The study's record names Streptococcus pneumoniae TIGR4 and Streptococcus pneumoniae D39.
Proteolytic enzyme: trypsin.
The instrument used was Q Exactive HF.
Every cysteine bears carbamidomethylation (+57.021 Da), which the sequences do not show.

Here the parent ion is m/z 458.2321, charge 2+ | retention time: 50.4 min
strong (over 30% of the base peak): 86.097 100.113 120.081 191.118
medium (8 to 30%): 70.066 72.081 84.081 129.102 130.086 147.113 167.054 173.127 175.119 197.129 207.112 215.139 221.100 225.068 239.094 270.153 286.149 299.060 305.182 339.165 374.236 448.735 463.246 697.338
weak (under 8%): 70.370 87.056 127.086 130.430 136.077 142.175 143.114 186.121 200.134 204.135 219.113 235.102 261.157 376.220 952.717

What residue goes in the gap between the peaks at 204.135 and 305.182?
With a residue mass of 101.048, threonine (T) matches the gap of 101.047.

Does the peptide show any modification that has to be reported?
No reportable modification.

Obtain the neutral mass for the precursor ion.
914.450 Da, which is the difference m/z − 1.00728 multiplied by 2.

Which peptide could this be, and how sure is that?
1. AFSFSATGK (99%)

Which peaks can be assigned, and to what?
84.081  imm. K-NH3
120.081  imm. F
129.102  y1-H2O
130.086  y1-NH3
147.113  y1
191.118  a2
204.135  y2
219.113  b2
305.182  y3
376.220  y4